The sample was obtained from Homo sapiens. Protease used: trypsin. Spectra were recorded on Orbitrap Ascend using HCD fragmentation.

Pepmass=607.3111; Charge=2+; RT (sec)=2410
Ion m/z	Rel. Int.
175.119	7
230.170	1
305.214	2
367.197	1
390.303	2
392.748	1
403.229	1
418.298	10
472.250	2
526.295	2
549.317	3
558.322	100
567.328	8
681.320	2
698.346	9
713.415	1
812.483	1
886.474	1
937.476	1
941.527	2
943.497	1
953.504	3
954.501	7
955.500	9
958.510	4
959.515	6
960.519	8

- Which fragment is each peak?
    558.322 precursor-H3PO4²⁺
  418.298 b1
  698.346 y6-H3PO4
  175.119 y1
  390.303 a1
  941.527 b6-H3PO4
  305.214 whole tag
  472.250 y4-H3PO4
  403.229 y3
  713.415 b4-H3PO4
  812.483 b5-H3PO4

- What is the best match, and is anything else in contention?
  #1 [+304.2071]-LPES[+79.9663]VER (0.99)

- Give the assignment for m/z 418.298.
  The peak at m/z 418.298 is the ion b1, which here means the first residue (L), charge 1+.

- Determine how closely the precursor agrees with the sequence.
  The theoretical value, m/z 607.3111, yields a relative error of 0.0 ppm.

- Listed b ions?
  b1.

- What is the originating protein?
  Flotillin-1 (FLOT1, O75955), residues 404 to 410.